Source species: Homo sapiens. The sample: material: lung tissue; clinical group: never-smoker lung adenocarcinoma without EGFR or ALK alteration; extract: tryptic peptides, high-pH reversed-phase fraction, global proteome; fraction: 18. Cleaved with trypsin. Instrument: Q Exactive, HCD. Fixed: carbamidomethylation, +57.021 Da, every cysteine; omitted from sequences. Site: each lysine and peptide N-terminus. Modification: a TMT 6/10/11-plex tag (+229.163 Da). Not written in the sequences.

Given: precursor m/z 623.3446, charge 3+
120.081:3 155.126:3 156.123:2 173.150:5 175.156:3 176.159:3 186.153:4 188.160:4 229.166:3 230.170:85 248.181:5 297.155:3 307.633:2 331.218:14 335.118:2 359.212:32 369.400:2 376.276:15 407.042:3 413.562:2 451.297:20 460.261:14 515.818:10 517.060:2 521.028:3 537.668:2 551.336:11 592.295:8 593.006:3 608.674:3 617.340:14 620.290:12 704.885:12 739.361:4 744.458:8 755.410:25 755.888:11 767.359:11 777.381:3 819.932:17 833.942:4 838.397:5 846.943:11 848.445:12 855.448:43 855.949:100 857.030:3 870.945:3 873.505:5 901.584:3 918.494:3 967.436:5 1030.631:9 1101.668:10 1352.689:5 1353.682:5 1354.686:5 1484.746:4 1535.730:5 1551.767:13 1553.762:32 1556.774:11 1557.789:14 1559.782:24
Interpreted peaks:
376.276  y1 +K
901.584  y4 +E(-18.01)GK
451.297  y4 2+
1030.631  y5 +E
515.818  y5 2+
1101.668  y6 +A
551.336  y6 2+
704.885  y8 2+ +CF
755.410  y9 2+ +T
359.212  b1 +E
460.261  b2 +T
620.290  b3 +C
767.359  b4 +F
838.397  b5 +A
967.436  b6 +E
331.218  a1
592.295  a3
739.361  a4
617.340  prec-H2O 3+
120.081  immonium F
230.170  whole tag
Putative peptide: ETCFAEE(-18.01)GKK
Assignment confidence: very likely, 85%
Competing matches: other [long shot, 15%]
Modifications: dehydration on E7; Molecular formula: C74[13C]12H137N16[15N]3O24S; Theoretical neutral mass: 1867.0118 Da; Precursor mass error: +0.1 ppm; Explained intensity: 45%; Bonds covered: 7 of 9; Organism: Homo sapiens; Precursor neutral mass: 1867.012 Da; Stretches of unproven order: E7-K9